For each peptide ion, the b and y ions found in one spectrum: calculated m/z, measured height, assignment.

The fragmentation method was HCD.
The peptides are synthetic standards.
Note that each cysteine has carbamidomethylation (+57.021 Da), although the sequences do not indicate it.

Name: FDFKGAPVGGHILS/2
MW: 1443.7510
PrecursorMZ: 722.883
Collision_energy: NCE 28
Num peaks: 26
110.07 8 Imm-H
219.13 3 y2
263.10 9 b2
332.22 1 y3
410.17 5 b3
469.28 4 y4
518.30 5 y11++
526.30 2 y5
538.27 3 b4
557.28 100 b11++
583.32 7 y6
591.84 23 y12++
595.29 3 b5
613.82 54 b12++
649.35 3 y13++
666.32 17 b6
670.36 34 b13++
779.44 24 y8
850.48 4 y9
862.45 4 b8
907.50 18 y10
919.47 1 b9
976.49 10 b10
1035.59 3 y11
1113.55 6 b11
1226.63 1 b12

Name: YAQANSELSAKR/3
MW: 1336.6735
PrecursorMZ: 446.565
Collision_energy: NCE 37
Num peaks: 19
175.12 63 y1
231.15 8 y4++
235.11 21 b2
287.69 9 y5++
303.21 13 y2
352.21 4 y6++
363.17 9 b3
374.25 24 y3
395.72 12 y7++
452.75 6 y8++
461.28 100 y4
488.26 8 y9++
552.29 1 y10++
574.37 100 y5
587.81 1 y11++
703.41 35 y6
790.44 46 y7
904.48 38 y8
975.52 34 y9

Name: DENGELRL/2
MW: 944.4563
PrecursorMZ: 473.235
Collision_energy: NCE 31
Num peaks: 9
132.10 7 y1
245.08 32 b2
288.20 23 y2
359.12 2 b3
401.29 41 y3
416.14 1 b4
530.33 11 y4
587.35 49 y5
701.39 100 y6

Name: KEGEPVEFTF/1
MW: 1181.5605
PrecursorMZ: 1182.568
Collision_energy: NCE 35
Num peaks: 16
166.09 7 y1
258.14 30 b2
267.13 43 y2
315.17 9 b3
414.20 8 y3
444.21 95 b4
541.26 20 b5
543.24 9 y4
640.33 77 b6
642.31 2 y5
739.37 100 y6
769.37 83 b7
868.41 3 y7
916.44 49 b8
1017.49 22 b9
1054.47 2 y9

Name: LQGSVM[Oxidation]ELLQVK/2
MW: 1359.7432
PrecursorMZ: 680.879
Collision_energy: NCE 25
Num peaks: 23
147.11 12 y1
242.15 65 b2
246.18 11 y2
299.17 9 b3
374.24 14 y3
386.20 4 b4
438.75 2 y7++
485.27 4 b5
487.32 11 y4
560.31 3 y10++
600.41 6 y5
624.34 25 y11++
632.31 1 b6
729.45 9 y6
761.35 2 b7
874.43 6 b8
876.49 20 y7
975.55 11 y8
987.52 4 b9
1062.59 8 y9
1115.58 4 b10
1119.61 100 y10
1214.64 4 b11

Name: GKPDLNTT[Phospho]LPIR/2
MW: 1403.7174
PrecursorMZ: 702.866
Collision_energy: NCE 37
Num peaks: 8
175.12 51 y1
186.12 44 b2
288.20 10 y2
385.26 100 y3
498.34 49 y4
610.31 19 y10++
894.44 12 y7
1219.61 10 y10

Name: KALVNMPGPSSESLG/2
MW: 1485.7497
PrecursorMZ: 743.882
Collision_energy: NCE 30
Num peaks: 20
189.12 37 y2
200.14 7 b2
276.16 14 y3
313.22 20 b3
406.23 7 b8++
412.29 42 b4
454.75 7 b9++
498.27 10 b10++
526.33 15 b5
649.82 14 b13++
657.38 100 b6
676.31 10 y7
754.43 9 b7
811.45 45 b8
830.39 95 y9
961.43 12 y10
995.53 35 b10
1082.57 12 b11
1211.61 23 b12
1298.64 25 b13

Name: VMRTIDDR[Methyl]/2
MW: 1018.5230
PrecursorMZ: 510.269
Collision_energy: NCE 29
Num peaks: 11
189.13 31 y1
231.12 3 b2
304.16 95 y2
387.22 4 b3
395.21 2 y6++
419.19 2 y3
488.26 5 b4
532.27 3 y4
633.32 9 y5
716.38 100 b6
831.40 27 b7

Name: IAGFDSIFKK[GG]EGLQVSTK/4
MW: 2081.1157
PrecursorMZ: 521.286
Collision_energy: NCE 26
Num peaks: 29
147.11 3 y1
185.13 32 b2
242.15 2 b3
248.16 2 y2
281.66 1 y5++
335.19 8 y3
434.26 9 y4
460.26 2 y11+++
504.25 3 b5
526.97 3 y13+++
552.31 8 y9++
562.32 14 y5
565.31 5 y14+++
591.28 6 b6
612.33 1 b16+++
614.33 20 y15+++
616.35 14 y10++
633.34 72 y16+++
657.02 100 y17+++
675.40 4 y6
689.89 71 y11++
704.36 8 b7
732.43 21 y7
746.43 21 y12++
789.95 44 y13++
847.46 72 y14++
861.47 6 y8
920.99 8 y15++
949.50 7 y16++

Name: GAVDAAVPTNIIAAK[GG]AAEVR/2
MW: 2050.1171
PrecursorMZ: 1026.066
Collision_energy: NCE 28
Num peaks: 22
175.12 1 y1
228.13 2 b3
274.19 2 y2
343.16 4 b4
414.20 4 b5
474.27 2 y4
485.24 34 b6
545.30 2 y5
584.30 16 b7
734.42 13 y13++
783.95 6 y14++
787.44 3 y6
819.47 1 y15++
858.48 4 y7
929.52 8 y8
1042.60 8 y9
1155.68 3 y10
1269.73 3 y11
1370.78 3 y12
1467.83 100 y13
1566.90 6 y14
1637.93 3 y15

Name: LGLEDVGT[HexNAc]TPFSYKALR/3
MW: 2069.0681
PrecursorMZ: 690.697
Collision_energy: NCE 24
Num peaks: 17
171.11 14 b2
284.20 32 b3
413.24 32 b4
491.28 6 y8++
528.27 29 b5
541.80 6 y9++
627.33 31 b6
684.36 6 b7
693.87 13 y10++
722.38 100 y11++
771.91 29 y12++
829.43 56 y13++
893.95 45 y14++
950.49 6 y15++
979.00 26 y16++
981.55 25 y8
1082.60 5 y9

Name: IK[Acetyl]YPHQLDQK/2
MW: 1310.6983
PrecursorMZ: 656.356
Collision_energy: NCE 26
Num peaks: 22
147.11 10 y1
275.17 25 y2
284.20 96 b2
384.70 7 y6++
390.20 6 y3
433.23 5 y7++
447.26 31 b3
503.28 7 y4
514.76 13 y8++
519.27 3 b8++
583.30 1 b9++
599.81 31 y9++
631.34 9 y5
681.37 6 b5
768.40 17 y6
809.43 7 b6
865.45 100 y7
922.51 6 b7
1028.52 79 y8
1037.54 34 b8
1165.60 7 b9
1198.62 4 y9

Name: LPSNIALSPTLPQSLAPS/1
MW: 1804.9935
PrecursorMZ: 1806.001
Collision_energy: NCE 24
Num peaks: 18
596.34 4 b6
699.37 20 y7
709.42 5 b7
796.46 9 b8
812.45 4 y8
994.56 10 b10
1010.55 57 y10
1097.58 32 y11
1107.64 100 b11
1210.67 6 y12
1281.70 7 y13
1332.75 6 b13
1394.79 1 y14
1419.78 4 b14
1532.87 18 b15
1595.86 3 y16
1603.91 44 b16
1700.96 2 b17